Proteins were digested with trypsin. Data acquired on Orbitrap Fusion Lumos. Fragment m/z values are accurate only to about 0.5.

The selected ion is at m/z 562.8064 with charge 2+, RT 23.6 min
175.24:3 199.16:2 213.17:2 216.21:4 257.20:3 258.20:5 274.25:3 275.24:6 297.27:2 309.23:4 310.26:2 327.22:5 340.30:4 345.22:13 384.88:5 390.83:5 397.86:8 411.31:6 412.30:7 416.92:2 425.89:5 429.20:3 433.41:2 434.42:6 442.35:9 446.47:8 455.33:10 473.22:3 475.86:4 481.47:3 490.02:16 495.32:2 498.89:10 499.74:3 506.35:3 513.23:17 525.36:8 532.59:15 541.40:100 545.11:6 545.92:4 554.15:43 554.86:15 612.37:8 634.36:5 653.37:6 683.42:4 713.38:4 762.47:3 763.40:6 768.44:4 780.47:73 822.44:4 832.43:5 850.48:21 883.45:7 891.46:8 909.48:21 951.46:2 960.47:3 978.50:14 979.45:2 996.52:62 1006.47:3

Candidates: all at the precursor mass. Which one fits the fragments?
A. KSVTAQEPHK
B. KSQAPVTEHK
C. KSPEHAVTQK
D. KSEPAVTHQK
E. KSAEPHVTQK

Choose D, KSEPAVTHQK.

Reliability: near certain, 99%
Annotated peaks:
y2 275.24
y3 412.30
y6 683.42
y7 780.47
y8 909.48
y8++ 455.33
y9 996.52
y9++ 498.89
b2 216.21
b3 345.22
b4 442.35
b7 713.38
b8 850.48
b9 978.50
y2-NH3 258.20
y7-H2O 762.47
y7-NH3 763.40
y8-H2O 891.46
y8-H2O++ 446.47
b2-NH3 199.16
b3-H2O 327.22
b8-H2O 832.43
b9-H2O 960.47
a8 822.44
b9++ or y9-H2O++ 490.02
y4 or b5 513.23
y5 or b6 612.37
parent-H2O++ 554.15